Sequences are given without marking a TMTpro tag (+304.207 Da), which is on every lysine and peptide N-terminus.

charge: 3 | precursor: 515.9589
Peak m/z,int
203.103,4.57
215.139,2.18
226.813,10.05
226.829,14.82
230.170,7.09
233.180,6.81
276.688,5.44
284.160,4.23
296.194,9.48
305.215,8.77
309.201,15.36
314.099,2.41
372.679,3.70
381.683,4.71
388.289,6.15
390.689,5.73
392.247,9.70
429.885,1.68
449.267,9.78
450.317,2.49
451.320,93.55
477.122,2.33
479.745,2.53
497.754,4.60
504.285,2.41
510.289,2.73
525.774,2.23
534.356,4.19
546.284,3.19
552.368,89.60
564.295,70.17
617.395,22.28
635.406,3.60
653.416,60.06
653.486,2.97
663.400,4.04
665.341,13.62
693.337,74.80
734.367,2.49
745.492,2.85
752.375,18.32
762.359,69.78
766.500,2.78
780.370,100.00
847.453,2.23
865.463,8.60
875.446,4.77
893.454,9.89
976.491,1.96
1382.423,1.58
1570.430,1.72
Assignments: y1 = 451.32 | y2 = 552.37 | y2(2+) = 276.69 | y3 = 653.42 | y4 = 766.50 | b1 = 392.25 | b2 = 449.27 | b3 = 564.30 | b4 = 693.34 | b5 = 780.37 | b6 = 893.45 | y2-18 = 534.36 | y3-18 = 635.41 | b3-18 = 546.28 | b5-18 = 762.36 | b6-18 = 875.45 | b7-18 = 976.49 | a4 = 665.34 | a5 = 752.38 | a6 = 865.46 | internal TT = 203.10 | internal LT = 215.14 | cleaved tag = 305.22
First choice: SGDESLTTK (prob. 99%)
Mods: only the fixed ones
Chemical formula: C53[13C]14H114N12[15N]4O24
Calculated monoisotopic mass: 1544.8543 Da
Cleavages seen: 8 of 8
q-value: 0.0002
Organism: Bdellovibrio bacteriovorus

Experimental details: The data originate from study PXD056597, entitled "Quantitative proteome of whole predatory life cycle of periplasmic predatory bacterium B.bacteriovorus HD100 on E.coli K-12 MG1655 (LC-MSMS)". Organism(s): Bdellovibrio bacteriovorus HD100. Recorded for this sample: strain: HD100 and K-12 MG1655; material: cell pellet; genotype: wild type; medium: Ca/HEPES buffer. Proteins were digested with trypsin. The data come from Orbitrap Fusion Lumos.